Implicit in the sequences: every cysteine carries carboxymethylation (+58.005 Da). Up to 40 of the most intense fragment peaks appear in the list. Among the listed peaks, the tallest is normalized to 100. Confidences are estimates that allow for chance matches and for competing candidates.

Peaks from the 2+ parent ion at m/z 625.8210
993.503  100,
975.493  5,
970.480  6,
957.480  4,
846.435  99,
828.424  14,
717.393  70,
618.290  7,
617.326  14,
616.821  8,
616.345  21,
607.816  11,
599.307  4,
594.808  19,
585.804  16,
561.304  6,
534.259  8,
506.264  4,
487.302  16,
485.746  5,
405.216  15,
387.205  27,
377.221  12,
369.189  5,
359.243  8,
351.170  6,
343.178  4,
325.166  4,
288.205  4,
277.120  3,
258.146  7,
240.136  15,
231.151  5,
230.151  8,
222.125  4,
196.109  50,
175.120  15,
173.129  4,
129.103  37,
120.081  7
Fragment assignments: 120.081 -> immonium F | 175.120 -> y1 | 230.151 -> a2 | 240.136 -> b2-H2O | 258.146 -> b2 | 277.120 -> int FE | 288.205 -> y2 | 359.243 -> y3 | 377.221 -> a3 | 387.205 -> b3-H2O | 405.216 -> b3 | 487.302 -> y4 | 506.264 -> a4 | 534.259 -> b4 | 561.304 -> y9^2+ | 616.345 -> y5 | 616.821 -> parent-H2O^2+ | 717.393 -> y6 | 828.424 -> y7-H2O | 846.435 -> y7 | 975.493 -> y8-H2O | 993.503 -> y8
ID: (fo)-TKFETEQALR
Assignment confidence: 0.85
Next best: none of these - 0.15
Mods: formylation on the N-terminus; Chemical formula: C54H87N15O19; Calculated monoisotopic mass: 1249.6303 Da; Share of listed intensity explained: 70%

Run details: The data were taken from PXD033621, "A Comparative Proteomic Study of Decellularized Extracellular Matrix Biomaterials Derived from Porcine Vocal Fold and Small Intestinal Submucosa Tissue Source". Species sampled: Sus scrofa. Experimental condition: material: vocal fold; treatment: decellularized. The protein sample was treated with trypsin for digestion. MS used: Orbitrap Fusion.